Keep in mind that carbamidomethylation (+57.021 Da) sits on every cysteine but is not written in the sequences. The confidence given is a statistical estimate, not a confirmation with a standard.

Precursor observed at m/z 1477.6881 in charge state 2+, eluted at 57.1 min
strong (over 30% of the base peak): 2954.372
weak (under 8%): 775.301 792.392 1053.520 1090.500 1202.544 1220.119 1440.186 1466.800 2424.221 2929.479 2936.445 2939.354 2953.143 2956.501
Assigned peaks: y8 792.392 | y10 1053.520 | b7 775.301 | b11 1202.544 | precursor 2954.372
Ranking:
* NSQQEGMSIINPDMVSAVNFSAGGFEPK [60%]
Precursor neutral mass: 2953.362 Da

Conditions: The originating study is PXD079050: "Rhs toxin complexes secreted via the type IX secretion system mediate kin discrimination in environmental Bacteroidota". Species: Chryseobacterium nematophagum. Sample conditions: material: culture supernatant (secreted proteins); time: overnight culture; extract: TCA precipitation. The digesting enzyme was trypsin. Run on timsTOF HT.